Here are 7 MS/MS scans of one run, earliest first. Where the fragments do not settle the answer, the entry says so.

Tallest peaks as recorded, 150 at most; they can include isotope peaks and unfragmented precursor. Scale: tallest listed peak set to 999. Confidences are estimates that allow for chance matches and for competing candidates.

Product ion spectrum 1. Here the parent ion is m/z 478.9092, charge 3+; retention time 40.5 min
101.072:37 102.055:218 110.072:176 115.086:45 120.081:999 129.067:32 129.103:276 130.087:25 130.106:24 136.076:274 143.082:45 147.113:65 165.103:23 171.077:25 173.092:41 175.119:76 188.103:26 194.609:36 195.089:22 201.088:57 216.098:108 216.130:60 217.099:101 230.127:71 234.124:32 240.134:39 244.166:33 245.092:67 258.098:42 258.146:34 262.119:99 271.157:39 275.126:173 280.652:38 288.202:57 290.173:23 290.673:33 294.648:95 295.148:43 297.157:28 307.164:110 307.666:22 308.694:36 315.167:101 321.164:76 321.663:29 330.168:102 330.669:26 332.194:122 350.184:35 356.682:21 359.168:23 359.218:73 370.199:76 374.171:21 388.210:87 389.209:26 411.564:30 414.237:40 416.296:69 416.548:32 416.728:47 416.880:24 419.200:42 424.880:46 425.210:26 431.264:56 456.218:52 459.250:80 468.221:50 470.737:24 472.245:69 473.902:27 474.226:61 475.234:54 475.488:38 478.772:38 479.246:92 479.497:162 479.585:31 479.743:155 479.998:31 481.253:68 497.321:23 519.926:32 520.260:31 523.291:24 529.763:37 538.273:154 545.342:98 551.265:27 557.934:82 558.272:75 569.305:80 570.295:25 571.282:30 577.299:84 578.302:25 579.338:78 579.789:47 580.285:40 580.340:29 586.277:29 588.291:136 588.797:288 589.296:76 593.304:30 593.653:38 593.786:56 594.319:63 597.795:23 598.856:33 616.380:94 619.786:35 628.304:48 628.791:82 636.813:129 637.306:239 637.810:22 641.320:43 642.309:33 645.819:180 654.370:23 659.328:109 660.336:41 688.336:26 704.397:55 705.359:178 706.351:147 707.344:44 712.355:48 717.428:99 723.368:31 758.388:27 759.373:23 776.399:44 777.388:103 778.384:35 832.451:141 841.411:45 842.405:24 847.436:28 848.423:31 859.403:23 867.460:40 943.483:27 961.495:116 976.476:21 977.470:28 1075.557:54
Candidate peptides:
- HHLAEAAE(-h2o)YVGQK [0.80]
Measured neutral mass: 1433.706 Da
Fragment annotation:
129.103	y1-H2O
136.076	Imm-Y
102.055	Imm-E
705.359	y6
110.072	Imm-H
275.126	b2
588.291	b5
332.194	y3
659.328	b6
330.168	b6 2+
315.167	y3-NH3
294.648	b5 2+
388.210	b3
577.299	y5-NH3
459.250	b4
321.164	b6-H2O 2+
370.199	b3-H2O
589.296	b5 M+1
230.127	b4 2+
147.113	y1
431.264	y4
712.355	b7-H2O
776.399	y7
641.320	b6-H2O
295.148	b5 2+ M+1
660.336	b6 M+1
414.237	y4-NH3
101.072	Imm-Q
194.609	b3 2+
258.146	y2-NH3
321.663	b6-H2O 2+ M+1
847.436	y8
758.388	y7-H2O
389.209	b3 M+1
688.336	y6-NH3
330.669	b6 2+ M+1
130.087	y1-NH3
578.302	y5-NH3 M+1
130.106	y1-H2O M+1
759.373	y7-NH3
374.171	int E(-h2o)YV
976.476	y9
356.682	b7-H2O 2+

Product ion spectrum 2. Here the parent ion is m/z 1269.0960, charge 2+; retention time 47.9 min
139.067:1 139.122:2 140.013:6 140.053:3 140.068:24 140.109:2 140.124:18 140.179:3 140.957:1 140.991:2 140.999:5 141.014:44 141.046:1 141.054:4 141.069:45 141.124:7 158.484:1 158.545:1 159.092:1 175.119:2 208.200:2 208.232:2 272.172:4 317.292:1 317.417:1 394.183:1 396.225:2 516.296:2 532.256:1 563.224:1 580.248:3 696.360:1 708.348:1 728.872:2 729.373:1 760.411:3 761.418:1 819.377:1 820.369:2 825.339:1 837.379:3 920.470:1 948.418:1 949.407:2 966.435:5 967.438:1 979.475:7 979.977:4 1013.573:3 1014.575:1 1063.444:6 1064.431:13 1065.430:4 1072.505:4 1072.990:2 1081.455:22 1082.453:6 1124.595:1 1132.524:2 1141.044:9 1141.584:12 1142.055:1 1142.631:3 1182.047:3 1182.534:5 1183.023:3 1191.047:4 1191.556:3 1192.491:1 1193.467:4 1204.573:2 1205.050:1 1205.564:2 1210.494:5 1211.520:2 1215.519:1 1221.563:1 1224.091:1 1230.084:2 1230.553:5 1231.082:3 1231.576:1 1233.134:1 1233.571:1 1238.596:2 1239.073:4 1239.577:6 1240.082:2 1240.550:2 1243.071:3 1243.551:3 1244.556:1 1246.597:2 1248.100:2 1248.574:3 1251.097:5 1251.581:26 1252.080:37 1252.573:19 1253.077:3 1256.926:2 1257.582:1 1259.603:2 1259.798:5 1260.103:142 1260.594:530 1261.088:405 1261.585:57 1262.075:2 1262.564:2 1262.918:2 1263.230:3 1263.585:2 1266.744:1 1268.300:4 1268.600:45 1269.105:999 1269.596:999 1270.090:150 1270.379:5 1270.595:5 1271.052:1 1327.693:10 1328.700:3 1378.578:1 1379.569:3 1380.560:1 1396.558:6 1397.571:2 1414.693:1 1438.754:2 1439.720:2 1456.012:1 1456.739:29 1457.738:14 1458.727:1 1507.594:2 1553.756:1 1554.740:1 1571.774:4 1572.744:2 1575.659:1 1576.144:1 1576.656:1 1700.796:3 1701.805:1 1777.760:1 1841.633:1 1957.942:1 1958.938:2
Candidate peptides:
- QQHGEKEEDEGEQPRPFPFPR [0.90]
Elemental formula: C110H161N33O37 | Monoisotopic mass: 2536.1731 Da | Measured neutral mass: 2536.177 Da
Fragment annotation:
1260.594	parent-NH3 2+
1261.088	parent-NH3 2+ M+1
1260.103	parent-H2O 2+
1261.585	parent-NH3 2+ M+2
1456.739	y12
1081.455	b9
1457.738	y12 M+1
1064.431	b9-NH3
1327.693	y11
1141.044	y19 2+
979.475	y16 2+
1082.453	b9 M+1
1063.444	b9-H2O
1396.558	b12
1210.494	b10
966.435	b8
979.977	y16 2+ M+1
1571.774	y13
272.172	y2
1072.505	y18 2+
1065.430	b9-NH3 M+1
1193.467	b10-NH3
760.411	y6
1328.700	y11 M+1
1013.573	y8
1700.796	y14
1182.047	b20 2+
580.248	b5
837.379	b7
949.407	b8-NH3
1439.720	y12-NH3
820.369	b7-NH3
175.119	y1
516.296	y4
1397.571	b12 M+1
1132.524	y19-NH3 2+
1507.594	b13-NH3
728.872	y12 2+
1958.938	y16 M+1
1701.805	y14 M+1
1777.760	b15
819.377	b7-H2O
1554.740	y13-NH3
394.183	b3
1014.575	y8 M+1
1124.595	y9-NH3
708.348	b6
1205.050	y20 2+
563.224	b5-NH3
967.438	b8 M+1
729.373	y12 2+ M+1
1957.942	y16
1378.578	b12-H2O
761.418	y6 M+1
1553.756	y13-H2O
948.418	b8-H2O
1192.491	b10-H2O

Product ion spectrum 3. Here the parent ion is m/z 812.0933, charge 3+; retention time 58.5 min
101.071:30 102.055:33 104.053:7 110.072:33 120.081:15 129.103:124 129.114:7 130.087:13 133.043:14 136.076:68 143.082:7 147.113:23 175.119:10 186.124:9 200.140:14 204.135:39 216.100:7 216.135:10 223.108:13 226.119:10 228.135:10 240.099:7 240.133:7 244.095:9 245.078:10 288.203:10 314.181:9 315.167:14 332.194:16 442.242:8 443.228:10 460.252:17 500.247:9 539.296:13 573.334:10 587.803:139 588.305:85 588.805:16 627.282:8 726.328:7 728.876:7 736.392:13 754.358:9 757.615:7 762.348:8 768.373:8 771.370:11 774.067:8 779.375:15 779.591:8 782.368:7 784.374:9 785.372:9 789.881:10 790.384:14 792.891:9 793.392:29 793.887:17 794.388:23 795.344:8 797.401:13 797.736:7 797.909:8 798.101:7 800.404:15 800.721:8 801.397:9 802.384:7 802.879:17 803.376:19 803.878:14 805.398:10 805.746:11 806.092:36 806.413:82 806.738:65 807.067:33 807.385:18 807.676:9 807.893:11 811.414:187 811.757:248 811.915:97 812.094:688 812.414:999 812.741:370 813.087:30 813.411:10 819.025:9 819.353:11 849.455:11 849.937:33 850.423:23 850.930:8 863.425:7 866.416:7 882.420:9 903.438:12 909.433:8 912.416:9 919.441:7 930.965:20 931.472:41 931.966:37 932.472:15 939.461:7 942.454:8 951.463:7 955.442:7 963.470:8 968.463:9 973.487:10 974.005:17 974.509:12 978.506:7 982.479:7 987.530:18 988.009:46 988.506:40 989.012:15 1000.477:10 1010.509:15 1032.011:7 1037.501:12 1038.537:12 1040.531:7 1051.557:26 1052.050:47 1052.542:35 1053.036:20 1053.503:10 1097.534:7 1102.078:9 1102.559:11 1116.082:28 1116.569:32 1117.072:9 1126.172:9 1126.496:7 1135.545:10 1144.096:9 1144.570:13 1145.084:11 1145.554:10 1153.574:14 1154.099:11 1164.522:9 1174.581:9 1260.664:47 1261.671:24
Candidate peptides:
- NALRRPSYTN(deam)GPQEIYIQQGK [0.35]
Measured neutral mass: 2433.258 Da
Fragment annotation:
812.094	parent 3+
587.803	b10 2+
129.103	y1-H2O
588.305	b10 2+ M+1
806.413	parent-NH3 3+
136.076	Imm-Y
1052.050	b18 2+
1260.664	y11
988.009	b17 2+
931.472	b16 2+
988.506	b17 2+ M+1
204.135	y2
931.966	b16 2+ M+1
806.092	parent-H2O 3+
102.055	Imm-E
849.937	b15 2+
1116.569	y19-NH3 2+
101.071	Imm-Q
793.392	b14 2+
1116.082	b19 2+
1261.671	y11 M+1
794.388	b14 2+ M+2
147.113	y1
460.252	y4
793.887	b14 2+ M+1
332.194	y3
588.805	b10 2+ M+2
989.012	b17 2+ M+2
932.472	b16 2+ M+2
315.167	y3-NH3
130.087	y1-NH3
1144.570	b20 2+
736.392	y6
903.438	y16-H2O 2+
443.228	y4-NH3
573.334	y5
226.119	int PQ
228.135	b4 2+
1117.072	y19-NH3 2+ M+1
784.374	b14-H2O 2+
1174.581	b10
314.181	y3-H2O
186.124	y2-H2O
442.242	y4-H2O
129.114	Imm-R
728.876	b13 2+

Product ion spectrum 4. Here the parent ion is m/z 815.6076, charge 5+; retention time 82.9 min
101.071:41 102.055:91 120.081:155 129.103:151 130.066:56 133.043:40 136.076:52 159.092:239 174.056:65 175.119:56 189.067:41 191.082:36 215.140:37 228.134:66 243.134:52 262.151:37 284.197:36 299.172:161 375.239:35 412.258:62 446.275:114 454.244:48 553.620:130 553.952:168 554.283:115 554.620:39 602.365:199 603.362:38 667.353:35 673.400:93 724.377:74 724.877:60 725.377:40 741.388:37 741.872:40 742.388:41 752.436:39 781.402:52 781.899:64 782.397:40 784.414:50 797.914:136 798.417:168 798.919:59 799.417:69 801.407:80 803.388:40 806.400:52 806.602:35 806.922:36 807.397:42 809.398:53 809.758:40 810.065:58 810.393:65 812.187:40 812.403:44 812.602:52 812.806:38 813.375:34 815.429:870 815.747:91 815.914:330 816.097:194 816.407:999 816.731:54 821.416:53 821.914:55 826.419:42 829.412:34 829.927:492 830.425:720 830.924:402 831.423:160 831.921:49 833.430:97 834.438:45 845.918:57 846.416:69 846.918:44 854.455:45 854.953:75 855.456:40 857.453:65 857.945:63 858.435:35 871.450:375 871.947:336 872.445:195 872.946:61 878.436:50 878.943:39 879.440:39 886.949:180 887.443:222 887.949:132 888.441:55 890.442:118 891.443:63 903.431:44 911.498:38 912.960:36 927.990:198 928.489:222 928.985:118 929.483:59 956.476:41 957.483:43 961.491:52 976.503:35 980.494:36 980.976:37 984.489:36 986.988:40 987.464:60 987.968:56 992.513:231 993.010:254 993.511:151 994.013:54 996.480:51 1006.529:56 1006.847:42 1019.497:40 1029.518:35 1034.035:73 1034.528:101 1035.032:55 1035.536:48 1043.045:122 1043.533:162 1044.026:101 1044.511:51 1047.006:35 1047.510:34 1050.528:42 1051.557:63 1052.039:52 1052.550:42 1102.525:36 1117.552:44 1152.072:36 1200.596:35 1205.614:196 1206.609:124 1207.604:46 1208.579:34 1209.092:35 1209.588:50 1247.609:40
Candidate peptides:
- LNALKPDNRIESEGGFIETWNQNNKPFQC(cam)AGVALSR [0.75]
Measured neutral mass: 4073.002 Da
Fragment annotation:
871.450	b16 2+
871.947	b16 2+ M+1
993.010	b18 2+ M+1
159.092	Imm-W
992.513	b18 2+
928.489	b17 2+ M+1
602.365	y6
927.990	b17 2+
1205.614	y11
872.445	b16 2+ M+2
798.417	b15 2+ M+1
299.172	b3
120.081	Imm-F
993.511	b18 2+ M+2
797.914	b15 2+
1206.609	y11 M+1
1043.045	b19 2+
928.985	b17 2+ M+2
446.275	y4
1034.528	b19-NH3 2+
833.430	y8
673.400	y7
102.055	Imm-E
724.377	y13 2+
1034.035	b19-H2O 2+
846.416	y22 3+
799.417	b15 2+ M+3
228.134	b2
781.899	y14 2+ M+1
412.258	b4
872.946	b16 2+ M+3
724.877	y13 2+ M+1
929.483	b17 2+ M+3
798.919	b15 2+ M+2
175.119	y1
1035.032	b19-NH3 2+ M+1
994.013	b18 2+ M+3
781.402	y14 2+
961.491	y9
1035.536	b19-NH3 2+ M+2
454.244	int NNKP
1207.604	y11 M+2
834.438	y8 M+1
101.071	Imm-Q
782.397	y14 2+ M+2
725.377	y13 2+ M+2
133.043	Imm-C(cam)
986.988	y17-NH3 2+
752.436	b7
603.362	y6 M+1
262.151	y2
284.197	int VAL
667.353	y12 2+
375.239	y3

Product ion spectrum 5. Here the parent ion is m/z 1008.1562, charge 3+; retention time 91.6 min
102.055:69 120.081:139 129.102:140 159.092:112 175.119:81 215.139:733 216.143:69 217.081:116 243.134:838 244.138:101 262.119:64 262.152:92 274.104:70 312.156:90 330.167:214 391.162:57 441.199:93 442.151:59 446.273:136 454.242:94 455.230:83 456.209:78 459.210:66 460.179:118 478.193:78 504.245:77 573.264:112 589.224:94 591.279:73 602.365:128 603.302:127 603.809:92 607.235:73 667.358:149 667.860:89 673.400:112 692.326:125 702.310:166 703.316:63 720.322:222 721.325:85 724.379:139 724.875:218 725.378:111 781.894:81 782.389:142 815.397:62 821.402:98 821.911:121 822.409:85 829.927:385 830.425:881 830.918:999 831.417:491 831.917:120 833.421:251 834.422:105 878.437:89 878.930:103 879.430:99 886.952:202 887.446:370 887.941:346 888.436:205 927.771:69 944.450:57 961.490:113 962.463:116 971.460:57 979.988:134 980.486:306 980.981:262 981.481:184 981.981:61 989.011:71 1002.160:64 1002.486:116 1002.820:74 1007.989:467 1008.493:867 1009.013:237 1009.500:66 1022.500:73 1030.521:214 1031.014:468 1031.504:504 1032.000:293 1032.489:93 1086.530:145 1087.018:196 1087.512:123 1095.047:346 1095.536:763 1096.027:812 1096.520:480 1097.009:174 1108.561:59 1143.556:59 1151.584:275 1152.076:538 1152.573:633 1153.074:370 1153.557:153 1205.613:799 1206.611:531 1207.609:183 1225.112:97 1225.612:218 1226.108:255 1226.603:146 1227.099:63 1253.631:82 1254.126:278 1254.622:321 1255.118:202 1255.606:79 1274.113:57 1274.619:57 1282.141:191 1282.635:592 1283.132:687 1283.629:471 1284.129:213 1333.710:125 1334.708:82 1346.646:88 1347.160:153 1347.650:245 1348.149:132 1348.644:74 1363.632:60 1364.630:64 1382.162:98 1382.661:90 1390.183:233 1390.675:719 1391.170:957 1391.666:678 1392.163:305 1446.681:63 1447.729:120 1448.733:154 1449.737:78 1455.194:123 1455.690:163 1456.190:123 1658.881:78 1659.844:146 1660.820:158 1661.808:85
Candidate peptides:
- IESEGGFIETWNPNN(deam)KPFQC(cam)AGVALSR [0.85]
- IESEGGFIETWNPN(deam)NKPFQC(cam)AGVALSR [0.10]
Elemental formula: C133H200N36O43S | Monoisotopic mass: 3021.4291 Da | Measured neutral mass: 3021.447 Da
Fragment annotation (top candidate):
1391.170	y25 2+ M+1
830.425	y15 2+
243.134	b2
1205.613	y11
1095.536	y19 2+
215.139	a2
1390.675	y25 2+
1283.132	y23 2+ M+1
1391.666	y25 2+ M+2
1152.573	y20 2+ M+1
1282.635	y23 2+
1152.076	y20 2+
1206.611	y11 M+1
1283.629	y23 2+ M+2
1031.014	y18 2+
887.446	y16 2+
1153.074	y20 2+ M+2
887.941	y16 2+ M+1
1254.622	y22 2+ M+1
980.486	y17 2+
1392.163	y25 2+ M+3
1254.126	y22 2+
980.981	y17 2+ M+1
1226.108	y21 2+ M+1
833.421	y8
720.322	b7
724.875	y13 2+
1225.612	y21 2+
330.167	b3
1284.129	y23 2+ M+3
888.436	y16 2+ M+2
1255.118	y22 2+ M+2
1087.018	b19-NH3 2+
981.481	y17 2+ M+2
1207.609	y11 M+2
702.310	b7-H2O
1455.690	y26 2+ M+1
1448.733	y13
667.358	y12 2+
1226.603	y21 2+ M+2
1659.844	y15
1086.530	y19-H2O 2+
782.389	y14 2+ M+1
120.081	Imm-F
446.273	y4
602.365	y6
603.302	y11 2+
1333.710	y12
692.326	a7
1455.194	y26 2+
1456.190	y26 2+ M+2
1087.512	b19-NH3 2+ M+1
821.911	y15-NH3 2+
217.081	int ES
962.463	b9
1002.486	parent-H2O 3+ M+1
961.490	y9
159.092	Imm-W
673.400	y7
573.264	b6
725.378	y13 2+ M+1
834.422	y8 M+1
244.138	b2 M+1
1382.162	y25-NH3 2+
821.402	y15-H2O 2+
441.199	b4-H2O
262.152	y2
603.809	y11 2+ M+1
1382.661	y25-NH3 2+ M+1
312.156	b3-H2O
878.437	y16-H2O 2+
667.860	y12 2+ M+1
822.409	y15-NH3 2+ M+1
721.325	b7 M+1
455.230	int PNN(deam)K
1334.708	y12 M+1
781.894	y14 2+
175.119	y1
1449.737	y13 M+1
1002.820	parent-H2O 3+ M+2
1022.500	y18-NH3 2+
274.104	int SEG
216.143	a2 M+1
102.055	Imm-E
459.210	b4
1002.160	parent-H2O 3+
262.119	int GGF
1364.630	b12 M+1
703.316	b7-H2O M+1
1227.099	y21 2+ M+3
815.397	b8-H2O
981.981	y17 2+ M+3
1363.632	b12
1108.561	y10
944.450	b9-H2O
1274.113	y23-NH3 2+
391.162	int EGGF
971.460	y17-H2O 2+
1274.619	y23-NH3 2+ M+1

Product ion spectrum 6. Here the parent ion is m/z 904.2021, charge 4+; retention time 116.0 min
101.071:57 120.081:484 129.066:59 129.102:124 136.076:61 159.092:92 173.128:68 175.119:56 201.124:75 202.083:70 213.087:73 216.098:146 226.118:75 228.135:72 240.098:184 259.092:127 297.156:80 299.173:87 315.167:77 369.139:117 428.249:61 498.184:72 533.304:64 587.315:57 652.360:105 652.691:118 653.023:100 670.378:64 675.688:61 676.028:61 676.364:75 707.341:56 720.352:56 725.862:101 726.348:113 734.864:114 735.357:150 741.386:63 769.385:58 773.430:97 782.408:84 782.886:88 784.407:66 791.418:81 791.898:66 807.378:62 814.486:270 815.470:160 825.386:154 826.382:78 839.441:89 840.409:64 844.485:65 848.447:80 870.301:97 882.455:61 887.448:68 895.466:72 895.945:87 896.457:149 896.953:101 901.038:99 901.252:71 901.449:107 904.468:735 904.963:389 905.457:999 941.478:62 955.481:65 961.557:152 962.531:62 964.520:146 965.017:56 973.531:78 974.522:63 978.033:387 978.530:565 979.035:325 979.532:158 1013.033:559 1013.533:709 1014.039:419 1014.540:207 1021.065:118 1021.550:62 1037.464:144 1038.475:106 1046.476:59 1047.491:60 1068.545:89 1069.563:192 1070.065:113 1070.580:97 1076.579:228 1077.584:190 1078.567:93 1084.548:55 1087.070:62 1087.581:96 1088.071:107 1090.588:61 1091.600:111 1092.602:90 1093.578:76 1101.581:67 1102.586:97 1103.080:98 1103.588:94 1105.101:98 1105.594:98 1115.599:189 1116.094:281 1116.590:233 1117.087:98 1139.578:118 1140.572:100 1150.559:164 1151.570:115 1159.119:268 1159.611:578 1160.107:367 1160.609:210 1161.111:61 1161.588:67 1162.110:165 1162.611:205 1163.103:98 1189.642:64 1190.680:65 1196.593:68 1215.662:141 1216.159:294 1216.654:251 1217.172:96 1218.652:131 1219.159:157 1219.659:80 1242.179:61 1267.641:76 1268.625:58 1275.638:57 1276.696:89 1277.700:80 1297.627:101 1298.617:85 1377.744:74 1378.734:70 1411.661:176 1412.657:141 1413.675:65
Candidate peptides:
- QQEEEN(-nh3)EGGSILSGFAPEFLEHAFVVDRQIVR [0.25]
- QQ(-nh3)EEENEGGSILSGFAPEFLEHAFVVDRQIVR [0.05]
Measured neutral mass: 3612.779 Da
Fragment annotation (top candidate):
1159.611	y20 2+ M+1
978.530	y16 2+ M+1
120.081	Imm-F
978.033	y16 2+
1160.107	y20 2+ M+2
979.035	y16 2+ M+2
1216.159	y21 2+ M+1
1116.094	y19 2+ M+1
1159.119	y20 2+
1216.654	y21 2+ M+2
1116.590	y19 2+ M+2
1160.609	y20 2+ M+3
1115.599	y19 2+
240.098	b2-NH3
979.532	y16 2+ M+3
1215.662	y21 2+
652.691	y16 3+ M+1
369.139	b3-NH3
652.360	y16 3+
653.023	y16 3+ M+2
1117.087	y19 2+ M+3
870.301	b7
1087.581	y18 2+ M+1
1078.567	y18-NH3 2+
848.447	y22 3+
498.184	b4-NH3
670.378	y11 2+
1087.070	y18 2+
101.071	a1
175.119	y1

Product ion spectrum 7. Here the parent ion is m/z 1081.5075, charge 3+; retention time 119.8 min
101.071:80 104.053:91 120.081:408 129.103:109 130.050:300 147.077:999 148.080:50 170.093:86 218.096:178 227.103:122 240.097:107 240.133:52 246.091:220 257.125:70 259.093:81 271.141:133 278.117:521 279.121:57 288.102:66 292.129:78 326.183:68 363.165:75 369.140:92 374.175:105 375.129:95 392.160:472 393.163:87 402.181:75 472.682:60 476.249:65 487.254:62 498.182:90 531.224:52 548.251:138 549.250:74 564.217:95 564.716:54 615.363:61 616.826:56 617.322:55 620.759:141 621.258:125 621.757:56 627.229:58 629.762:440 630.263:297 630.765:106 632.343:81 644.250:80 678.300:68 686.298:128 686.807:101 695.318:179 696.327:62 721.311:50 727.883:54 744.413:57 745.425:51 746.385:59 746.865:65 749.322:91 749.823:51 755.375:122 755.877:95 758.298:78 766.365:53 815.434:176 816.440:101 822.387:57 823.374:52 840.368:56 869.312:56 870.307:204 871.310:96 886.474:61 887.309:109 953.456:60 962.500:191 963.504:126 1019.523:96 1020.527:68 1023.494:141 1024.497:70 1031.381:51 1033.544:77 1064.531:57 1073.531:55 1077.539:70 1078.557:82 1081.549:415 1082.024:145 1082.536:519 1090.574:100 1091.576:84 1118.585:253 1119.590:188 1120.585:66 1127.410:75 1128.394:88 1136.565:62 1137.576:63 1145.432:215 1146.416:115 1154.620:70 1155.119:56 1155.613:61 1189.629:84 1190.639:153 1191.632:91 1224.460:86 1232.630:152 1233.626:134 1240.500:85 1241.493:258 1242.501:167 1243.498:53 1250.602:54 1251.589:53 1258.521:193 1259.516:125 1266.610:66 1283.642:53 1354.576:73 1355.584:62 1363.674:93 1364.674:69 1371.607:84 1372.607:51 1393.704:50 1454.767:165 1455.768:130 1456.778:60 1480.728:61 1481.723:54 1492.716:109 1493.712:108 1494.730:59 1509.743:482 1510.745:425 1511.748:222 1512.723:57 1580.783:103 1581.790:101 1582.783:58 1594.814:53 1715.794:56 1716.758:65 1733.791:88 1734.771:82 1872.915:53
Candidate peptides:
- QQEEENEGSNILSGFAPEFLKEAFGVNMQ [0.99]
Elemental formula: C141H212N36O50S | Monoisotopic mass: 3241.4874 Da | Measured neutral mass: 3241.501 Da
Fragment annotation:
147.077	y1
278.117	y2
1509.743	y13
392.160	y3
1510.745	y13 M+1
120.081	Imm-F
130.050	y1-NH3
1241.493	b11-NH3
1511.748	y13 M+2
246.091	int NM
1145.432	b10
870.307	b7-NH3
1258.521	b11
695.318	y6
218.096	int NM-CO
1242.501	b11-NH3 M+1
1023.494	y9
548.251	y5
271.141	int GVN
1259.516	b11 M+1
755.375	y13 2+
227.103	int PE
1492.716	y13-NH3
1493.712	y13-NH3 M+1
240.097	b2-NH3
1580.783	y14
1581.790	y14 M+1
871.310	b7-NH3 M+1
755.877	y13 2+ M+1
375.129	y3-NH3
369.140	b3-NH3
104.053	Imm-M
749.322	y7-NH3
498.182	b4-NH3
393.163	y3 M+1
1240.500	b11-H2O
1371.607	b12
259.093	int EE
101.071	a1
644.250	b5
758.298	b6
292.129	int SGF
363.165	int SGFA
402.181	int GVNM
549.250	y5 M+1
1354.576	b12-NH3
1024.497	y9 M+1
257.125	b2
678.300	y6-NH3
1266.610	y11-NH3
746.865	y13-NH3 2+
476.249	int KEAF
1355.584	b12-NH3 M+1
487.254	int PEFL
696.327	y6 M+1
627.229	b5-NH3
1582.783	y14 M+2
279.121	y2 M+1
1283.642	y11
766.365	y7
1243.498	b11-NH3 M+2
531.224	y5-NH3
1372.607	b12 M+1
148.080	y1 M+1

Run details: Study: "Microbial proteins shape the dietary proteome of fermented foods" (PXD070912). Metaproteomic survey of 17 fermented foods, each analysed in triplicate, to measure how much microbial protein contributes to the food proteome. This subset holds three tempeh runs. Sample conditions: material: tempeh; extract: SDS lysate, S-Trap tryptic peptides. Protease used: trypsin. Spectra were acquired by HCD fragmentation; the instrument was Orbitrap Exploris 480.